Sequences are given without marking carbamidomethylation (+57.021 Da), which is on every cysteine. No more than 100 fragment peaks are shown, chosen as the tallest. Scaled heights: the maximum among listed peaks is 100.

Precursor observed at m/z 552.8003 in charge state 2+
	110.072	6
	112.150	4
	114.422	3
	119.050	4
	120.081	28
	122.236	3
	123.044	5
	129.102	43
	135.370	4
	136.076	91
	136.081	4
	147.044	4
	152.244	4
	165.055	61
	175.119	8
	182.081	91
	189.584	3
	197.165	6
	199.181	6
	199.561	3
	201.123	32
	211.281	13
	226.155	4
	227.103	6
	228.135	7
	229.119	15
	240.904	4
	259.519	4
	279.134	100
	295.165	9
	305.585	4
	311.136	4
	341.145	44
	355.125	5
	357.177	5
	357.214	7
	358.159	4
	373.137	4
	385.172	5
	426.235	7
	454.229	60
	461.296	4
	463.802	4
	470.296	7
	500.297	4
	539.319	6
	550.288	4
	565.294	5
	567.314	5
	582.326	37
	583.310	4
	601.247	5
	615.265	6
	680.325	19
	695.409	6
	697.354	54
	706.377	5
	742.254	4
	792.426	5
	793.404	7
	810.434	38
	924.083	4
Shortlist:
1. DLKPENLLY - 50%
2. DLKPENILY - 50%
Neutral mass: 1103.586 Da
Matched peaks, assuming the first: Imm-Y (136.076), y1 (182.081), a2 (201.123), b2 (229.119), y2 (295.165), internal PEN (341.145), internal ENL (357.177), b3 (357.214), internal PENL (454.229), b5-H2O (565.294), internal PENLL (567.314), b5 (583.310), b6-NH3 (680.325), b6 (697.354), b7-H2O (792.426), b7-NH3 (793.404), b7 (810.434)

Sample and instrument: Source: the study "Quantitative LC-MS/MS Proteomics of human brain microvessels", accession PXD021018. The sample was taken from Homo sapiens. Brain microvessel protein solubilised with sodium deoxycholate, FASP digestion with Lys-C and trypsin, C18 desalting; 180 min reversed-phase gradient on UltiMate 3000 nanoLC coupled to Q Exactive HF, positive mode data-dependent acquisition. Peptides were generated by digestion with trypsin. The spectra come from Q Exactive HF, and fragmentation was by HCD.